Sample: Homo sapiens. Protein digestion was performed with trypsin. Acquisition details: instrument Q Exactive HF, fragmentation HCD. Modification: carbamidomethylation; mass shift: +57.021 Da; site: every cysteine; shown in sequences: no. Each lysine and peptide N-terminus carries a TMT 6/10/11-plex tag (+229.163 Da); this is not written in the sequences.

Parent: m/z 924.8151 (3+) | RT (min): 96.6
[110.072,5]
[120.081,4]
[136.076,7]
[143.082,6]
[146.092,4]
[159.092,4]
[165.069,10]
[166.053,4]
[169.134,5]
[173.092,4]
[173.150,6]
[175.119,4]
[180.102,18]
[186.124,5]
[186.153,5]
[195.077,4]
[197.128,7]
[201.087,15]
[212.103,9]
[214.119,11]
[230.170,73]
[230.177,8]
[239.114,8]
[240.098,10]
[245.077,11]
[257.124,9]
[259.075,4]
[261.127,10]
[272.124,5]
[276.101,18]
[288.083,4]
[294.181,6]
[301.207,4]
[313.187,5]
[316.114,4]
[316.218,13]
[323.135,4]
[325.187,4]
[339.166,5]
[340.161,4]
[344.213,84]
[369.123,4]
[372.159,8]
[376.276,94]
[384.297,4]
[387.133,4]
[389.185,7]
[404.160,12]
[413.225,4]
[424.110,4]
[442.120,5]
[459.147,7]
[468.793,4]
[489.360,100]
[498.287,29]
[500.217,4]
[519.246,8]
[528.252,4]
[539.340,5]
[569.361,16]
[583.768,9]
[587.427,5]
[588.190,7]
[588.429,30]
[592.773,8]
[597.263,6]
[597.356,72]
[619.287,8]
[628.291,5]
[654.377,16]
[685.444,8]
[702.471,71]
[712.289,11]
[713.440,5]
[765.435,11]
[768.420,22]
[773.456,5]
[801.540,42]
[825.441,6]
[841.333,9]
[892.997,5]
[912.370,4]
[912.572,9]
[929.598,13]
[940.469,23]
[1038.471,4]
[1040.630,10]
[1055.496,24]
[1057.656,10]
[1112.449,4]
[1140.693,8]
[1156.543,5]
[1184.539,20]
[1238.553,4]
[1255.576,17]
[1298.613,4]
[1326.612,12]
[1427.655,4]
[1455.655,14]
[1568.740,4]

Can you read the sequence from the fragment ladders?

A precursor at m/z 924.8151 with charge 3+ means a neutral mass of 2771.423 Da.

The y-ion series, read from the C-terminus, with a start of 19.018 (water plus a proton):
y1 376.276: +357.258 = K(+229.16)
y2 489.360: +113.084 = L/I
y3 588.429: +99.069 = V
y4 702.471: +114.042 = N
y5 801.540: +99.069 = V
y6 929.598: +128.058 = Q
y7 1057.656: +128.058 = Q
Delta mass, final y ion to intact peptide (MH+): 1714.77 = residues not identified by this step

b series from the N-terminal end, starting value H+ (1.007):
b1 344.213: +343.206 = N with the terminal +229.16
b3 498.287: +154.074 = a gap that may be G + P (this step gives no order)
b4 597.356: +99.069 = V
b5 654.377: +57.021 = G
b6 768.420: +114.043 = N
b7 825.441: +57.021 = G
b8 940.469: +115.028 = D
b9 1055.496: +115.027 = D
b10 1184.539: +129.043 = E
b11 1255.576: +71.037 = A
b12 1326.612: +71.036 = A
b13 1455.655: +129.043 = E
b14 1568.740: +113.085 = L/I

From b 1568.740, y 1057.656 and the neutral mass: 147.04 = M(+15.99)

Putting the steps together: N(154.074 Da)VGNGDDEAAELM(ox)QQVNVLK. This is not a full sequence. Mass does not tell L from I, so L stands for either.

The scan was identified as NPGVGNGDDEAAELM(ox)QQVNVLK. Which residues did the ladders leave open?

154.074 = PG (calculated 154.074)
Peptide mass: 2771.417 Da (calculated).

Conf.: 0.99
Fragment assignments: 143.082 = int AA, 173.092 = int EA-CO, 186.124 = int VN-CO, 201.087 = int EA, 214.119 = int VN, 230.170 = cleaved tag, 245.077 = int DE, 257.124 = int QQ, 261.127 = int LM(ox), 272.124 = int EAA, 276.101 = int M(ox)Q, 288.083 = int GDD, 313.187 = int VNV, 316.114 = int DEA, 316.218 = a1, 344.213 = b1, 376.276 = y1, 389.185 = int LM(ox)Q, 404.160 = int M(ox)QQ, 489.360 = y2, 498.287 = b3, 569.361 = a4, 588.429 = y3, 597.356 = b4, 654.377 = b5, 685.444 = y4-NH3, 702.471 = y4, 768.420 = b6, 801.540 = y5, 825.441 = b7, 912.572 = y6-NH3, 929.598 = y6, 940.469 = b8, 1038.471 = b9-NH3, 1040.630 = y7-NH3, 1055.496 = b9, 1057.656 = y7, 1140.693 = y8-CH4SO, 1156.543 = a10, 1184.539 = b10, 1238.553 = b11-NH3, 1255.576 = b11, 1298.613 = a12, 1326.612 = b12, 1427.655 = a13, 1455.655 = b13, 1568.740 = b14